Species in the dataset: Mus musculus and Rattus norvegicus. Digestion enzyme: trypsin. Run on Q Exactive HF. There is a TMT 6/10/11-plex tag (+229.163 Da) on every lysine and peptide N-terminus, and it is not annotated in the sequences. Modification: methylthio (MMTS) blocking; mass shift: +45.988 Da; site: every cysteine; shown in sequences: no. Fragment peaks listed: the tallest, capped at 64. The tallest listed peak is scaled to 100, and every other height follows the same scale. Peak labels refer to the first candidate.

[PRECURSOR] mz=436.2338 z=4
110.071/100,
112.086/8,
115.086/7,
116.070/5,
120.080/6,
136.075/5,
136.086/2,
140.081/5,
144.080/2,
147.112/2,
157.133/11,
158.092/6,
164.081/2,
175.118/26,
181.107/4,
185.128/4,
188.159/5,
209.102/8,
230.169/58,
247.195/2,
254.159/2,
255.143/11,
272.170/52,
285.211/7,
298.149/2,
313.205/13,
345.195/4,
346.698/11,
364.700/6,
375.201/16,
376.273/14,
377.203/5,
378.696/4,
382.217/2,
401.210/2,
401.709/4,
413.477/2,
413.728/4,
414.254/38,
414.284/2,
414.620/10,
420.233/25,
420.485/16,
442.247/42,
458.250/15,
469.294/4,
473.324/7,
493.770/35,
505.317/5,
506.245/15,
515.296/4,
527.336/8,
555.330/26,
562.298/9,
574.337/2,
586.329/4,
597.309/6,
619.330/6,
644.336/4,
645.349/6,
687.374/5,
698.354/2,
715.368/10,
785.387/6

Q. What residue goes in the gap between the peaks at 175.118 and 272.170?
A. The gap equals 97.052 and corresponds to proline (P), which has a residue mass of 97.053.

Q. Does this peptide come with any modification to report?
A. Yes, this peptide has oxidation on M1.

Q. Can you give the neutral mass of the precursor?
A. The value is 1740.906 Da, the product of (m/z − 1.00728) and 4.

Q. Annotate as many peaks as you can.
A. [(175.118, "y1"), (272.170, "y2"), (401.210, "y3"), (401.709, "y7^2"), (458.250, "y8^2"), (493.770, "y9^2"), (562.298, "y10^2"), (375.201, "y10^3"), (377.203, "b1"), (506.245, "b2"), (619.330, "b3"), (378.696, "b4^2"), (158.092, "y1-17"), (254.159, "y2-18"), (255.143, "y2-17"), (597.309, "y5-17"), (698.354, "y6-17"), (785.387, "y7-17"), (442.247, "b2-64"), (555.330, "b3-64"), (420.233, "precursor-64^4"), (157.133, "int(AL-28)"), (181.107, "int(HA-28)"), (185.128, "int(AL)"), (209.102, "int(HA)"), (110.071, "imm H"), (112.086, "imm R-17"), (230.169, "intact tag"), (420.485, "precursor-64^4 iso1")]

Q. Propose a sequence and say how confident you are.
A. M(ox)ELHALSTGREPR
Reliability: 99%

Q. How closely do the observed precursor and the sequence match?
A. -4.8 ppm, based on a calculated m/z of 436.2359.

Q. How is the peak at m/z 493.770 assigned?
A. m/z 493.770 is identified as y9^2, representing the last 9 residues (ALSTGREPR), charge 2+.